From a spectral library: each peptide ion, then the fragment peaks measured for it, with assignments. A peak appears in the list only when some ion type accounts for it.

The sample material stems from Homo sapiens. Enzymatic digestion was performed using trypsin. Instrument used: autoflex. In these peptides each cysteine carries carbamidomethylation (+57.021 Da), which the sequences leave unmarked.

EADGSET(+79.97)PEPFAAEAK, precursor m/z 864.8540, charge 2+
• 347.189 | 23 y3
• 355.123 | 7 b4-H2O
• 418.229 | 25 y4
• 442.155 | 26 b5-H2O
• 460.165 | 11 b5
• 489.264 | 35 y5
• 571.201 | 14 b6-H2O
• 586.284 | 6 y11-H3PO4²⁺
• 587.276 | 5 int. PFAAEA
• 589.207 | 12 b6
• 613.299 | 6 int. PEPFAA
• 629.794 | 6 y12-H3PO4²⁺
• 636.333 | 9 y6
• 658.311 | 9 y13-H3PO4²⁺
• 672.243 | 40 b7-H3PO4
• 733.385 | 100 y7
• 764.810 | 6 y14²⁺
• 770.218 | 8 b7
• 815.864 | 67 prec-H3PO4²⁺
• 898.334 | 15 b9-H3PO4
• 941.475 | 7 y9-H2O
• 959.482 | 76 y9
• 978.295 | 7 b9-H2O
• 996.319 | 13 b9
• 1042.519 | 18 y10-H3PO4
Chance of being right: 0.99

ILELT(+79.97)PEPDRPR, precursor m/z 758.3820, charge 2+
• 227.173 | 2 b2
• 272.167 | 1 y2
• 356.219 | 7 b3
• 428.271 | 10 y3
• 433.726 | 11 y7²⁺
• 475.245 | 4 y8-H3PO4²⁺
• 531.785 | 3 y9-H3PO4²⁺
• 552.337 | 11 b5-H3PO4
• 571.770 | 1 y9-H2O²⁺
• 580.775 | 3 y9²⁺
• 596.308 | 3 y10-H3PO4²⁺
• 596.810 | 3 y10-H3PO4²⁺+i
• 622.334 | 1 y5-H2O
• 636.295 | 1 y10-H2O²⁺
• 636.789 | 2 y10-NH3²⁺
• 640.348 | 10 y5
• 649.392 | 1 b6-H3PO4
• 650.310 | 2 b5
• 652.849 | 6 y11-H3PO4²⁺
• 701.836 | 3 y11²⁺
• 709.391 | 100 prec-H3PO4²⁺
• 749.371 | 5 prec-H2O²⁺
• 769.394 | 2 y6
• 778.428 | 4 b7-H3PO4
• 848.432 | 1 y7-H2O
• 849.425 | 4 y7-NH3
• 866.444 | 29 y7
• 949.484 | 7 y8-H3PO4
• 990.510 | 1 b9-H3PO4
• 1047.458 | 3 y8
• 1191.616 | 2 y10-H3PO4
Chance of being right: 0.99